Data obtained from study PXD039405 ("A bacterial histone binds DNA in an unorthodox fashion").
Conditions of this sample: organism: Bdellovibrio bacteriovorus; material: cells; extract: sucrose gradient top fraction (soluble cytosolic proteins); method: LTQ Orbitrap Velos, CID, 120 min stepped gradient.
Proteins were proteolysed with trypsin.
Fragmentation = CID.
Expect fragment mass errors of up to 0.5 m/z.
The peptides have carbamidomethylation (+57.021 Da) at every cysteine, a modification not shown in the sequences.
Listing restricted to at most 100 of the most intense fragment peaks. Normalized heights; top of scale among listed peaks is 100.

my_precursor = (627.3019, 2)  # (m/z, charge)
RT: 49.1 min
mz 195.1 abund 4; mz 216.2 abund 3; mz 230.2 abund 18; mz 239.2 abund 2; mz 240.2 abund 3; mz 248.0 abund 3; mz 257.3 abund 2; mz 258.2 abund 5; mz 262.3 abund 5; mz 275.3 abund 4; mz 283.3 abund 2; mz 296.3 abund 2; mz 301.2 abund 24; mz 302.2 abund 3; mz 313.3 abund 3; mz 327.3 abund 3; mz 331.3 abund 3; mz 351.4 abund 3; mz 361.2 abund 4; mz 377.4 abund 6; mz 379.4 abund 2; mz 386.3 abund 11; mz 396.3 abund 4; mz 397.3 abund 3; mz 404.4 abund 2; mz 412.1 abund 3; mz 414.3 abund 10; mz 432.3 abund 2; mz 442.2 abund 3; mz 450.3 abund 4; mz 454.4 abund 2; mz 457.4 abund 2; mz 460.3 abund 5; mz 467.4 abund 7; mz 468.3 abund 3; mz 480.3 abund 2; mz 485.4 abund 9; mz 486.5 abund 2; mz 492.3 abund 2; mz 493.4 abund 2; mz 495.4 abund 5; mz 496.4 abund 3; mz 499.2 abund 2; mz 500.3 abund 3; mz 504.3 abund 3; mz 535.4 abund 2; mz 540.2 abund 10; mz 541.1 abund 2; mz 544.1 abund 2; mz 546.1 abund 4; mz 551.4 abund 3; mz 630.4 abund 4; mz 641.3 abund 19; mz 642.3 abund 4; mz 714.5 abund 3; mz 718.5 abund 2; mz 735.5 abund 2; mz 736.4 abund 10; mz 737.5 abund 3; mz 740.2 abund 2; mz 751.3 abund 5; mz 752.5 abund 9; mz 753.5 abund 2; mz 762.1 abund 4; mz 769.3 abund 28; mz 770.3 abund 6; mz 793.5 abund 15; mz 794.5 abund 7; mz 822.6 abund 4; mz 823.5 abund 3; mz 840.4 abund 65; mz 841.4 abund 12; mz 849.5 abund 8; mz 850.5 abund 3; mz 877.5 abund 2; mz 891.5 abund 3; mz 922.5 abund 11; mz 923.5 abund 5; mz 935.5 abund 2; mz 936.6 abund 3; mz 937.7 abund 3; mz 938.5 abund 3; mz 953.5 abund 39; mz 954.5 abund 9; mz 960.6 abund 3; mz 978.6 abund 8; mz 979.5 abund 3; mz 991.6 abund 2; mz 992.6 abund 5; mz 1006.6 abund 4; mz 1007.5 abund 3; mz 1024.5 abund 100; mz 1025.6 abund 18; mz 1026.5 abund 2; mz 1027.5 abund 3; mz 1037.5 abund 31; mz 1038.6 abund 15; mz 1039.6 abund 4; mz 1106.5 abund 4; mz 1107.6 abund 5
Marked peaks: y2 at 262.3 | y4 at 540.2 | y5 at 641.3 | y6 at 769.3 | y7 at 840.4 | y8 at 953.5 | y9 at 1024.5 | b2 at 230.2 | b3 at 301.2 | b4 at 414.3 | b5 at 485.4 | b8 at 877.5 | b9 at 992.6 | b10 at 1107.6 | y6-H2O at 751.3 | y6-NH3 at 752.5 | y8-H2O at 935.5 | y9-H2O at 1006.6 | b4-H2O at 396.3 | b5-H2O at 467.4 | a4 at 386.3 | a8 at 849.5 | b5 M+1 at 486.5 | y4 M+1 at 541.1 | y5 M+1 at 642.3 | y6-NH3 M+1 at 753.5 | y6 M+1 at 770.3 | y7 M+1 at 841.4 | y8 M+1 at 954.5 | y9 M+1 at 1025.6
Leading candidate: TQALAQTYDDK, probability 0.99
Modifications: none | Formula: C53H84N14O21 | Theoretical neutral mass: 1252.5935 Da | Intensity explained: 61% | Bonds covered: 9 of 10 | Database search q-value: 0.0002 | Protein match: SHSP domain-containing protein (Bd1268, Q6MNI6) | Protein positions: 89-99 | Measured neutral mass: 1252.589 Da | Residues the ladder does not order: T1-Q2